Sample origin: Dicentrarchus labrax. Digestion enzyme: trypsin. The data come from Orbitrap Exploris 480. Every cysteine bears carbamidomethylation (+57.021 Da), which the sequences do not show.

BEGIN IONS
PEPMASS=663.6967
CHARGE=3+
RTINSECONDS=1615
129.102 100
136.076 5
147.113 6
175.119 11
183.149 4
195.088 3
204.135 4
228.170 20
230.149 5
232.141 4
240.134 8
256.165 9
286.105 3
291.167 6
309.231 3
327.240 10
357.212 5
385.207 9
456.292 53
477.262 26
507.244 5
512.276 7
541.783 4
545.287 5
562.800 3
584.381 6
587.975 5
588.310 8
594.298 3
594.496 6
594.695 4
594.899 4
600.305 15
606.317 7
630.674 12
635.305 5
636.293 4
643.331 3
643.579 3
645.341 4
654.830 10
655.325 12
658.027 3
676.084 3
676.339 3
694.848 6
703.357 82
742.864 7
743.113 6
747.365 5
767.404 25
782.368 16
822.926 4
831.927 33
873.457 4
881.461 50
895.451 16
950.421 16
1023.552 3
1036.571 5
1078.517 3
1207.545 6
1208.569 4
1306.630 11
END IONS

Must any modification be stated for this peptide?
None to report.

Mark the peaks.
703.357 = y12++; 456.292 = y4; 881.461 = y15++; 831.927 = y14++; 477.262 = y8++; 767.404 = b13++; 228.170 = b2; 630.674 = y16+++; 175.119 = y1; 654.830 = y11++; 327.240 = b3; 588.310 = y15+++ 13C; 694.848 = y12-NH3++; 584.381 = b5; 587.975 = y15+++; 1036.571 = b9; 357.212 = KVE internal; 541.783 = y9++; 822.926 = y14-H2O++; 658.027 = precursor-NH3+++; 309.231 = b3-H2O

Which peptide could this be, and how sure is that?
* VKVEKPPEEPREDPLAR, secure, 99%